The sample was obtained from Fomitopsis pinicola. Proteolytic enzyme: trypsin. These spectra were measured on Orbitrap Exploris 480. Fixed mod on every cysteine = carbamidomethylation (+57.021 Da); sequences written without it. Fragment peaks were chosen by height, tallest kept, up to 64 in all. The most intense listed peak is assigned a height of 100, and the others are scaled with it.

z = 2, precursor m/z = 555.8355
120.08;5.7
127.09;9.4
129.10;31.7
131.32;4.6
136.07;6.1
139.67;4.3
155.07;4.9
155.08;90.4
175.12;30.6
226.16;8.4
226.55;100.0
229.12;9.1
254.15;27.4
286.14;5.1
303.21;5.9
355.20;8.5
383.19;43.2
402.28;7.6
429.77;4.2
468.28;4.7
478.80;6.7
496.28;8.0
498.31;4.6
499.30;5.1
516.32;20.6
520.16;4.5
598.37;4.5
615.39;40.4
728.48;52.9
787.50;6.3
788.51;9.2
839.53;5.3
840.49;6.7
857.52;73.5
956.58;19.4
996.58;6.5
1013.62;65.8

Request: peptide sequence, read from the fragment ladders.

In neutral form, the 2+ precursor at m/z 555.8355 has a mass of 1109.656 Da.

y series, C-terminal residue first, counted from water plus a proton (19.018):
y1 175.12: +156.10 = R
y2 303.21: +128.09 = K
y3 402.28: +99.07 = V
y4 516.32: +114.04 = N
y5 615.39: +99.07 = V
y6 728.48: +113.09 = L/I
y7 857.52: +129.04 = E
y8 956.58: +99.06 = V
y9 1013.62: +57.04 = G
Subtract the last y ion from the whole peptide (MH+): 97.04 = P

b series, N-terminal residue first, counted from a proton (1.007):
b2 155.08: +154.07 = a gap that could be G + P
b3 254.15: +99.07 = V
b4 383.19: +129.04 = E
b5 496.28: +113.09 = L/I

It matches PGVEIVNVKR, which is 1109.656 Da by calculation. These steps cannot tell L from I.

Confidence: very high
Assignments: a(2) 127.09, b(2) 155.08, y(1) 175.12, a(3) 226.16, int. VE 229.12, b(3) 254.15, int. GVE 286.14, y(2) 303.21, a(4) 355.20, b(4) 383.19, y(3) 402.28, a(5) 468.28, y(8)++ 478.80, b(5) 496.28, y(9)-H2O++ 498.31, y(4)-NH3 499.30, y(4) 516.32, y(5)-NH3 598.37, y(5) 615.39, y(6) 728.48, y(7)-NH3 840.49, y(7) 857.52, y(8) 956.58, y(9)-NH3 996.58, y(9) 1013.62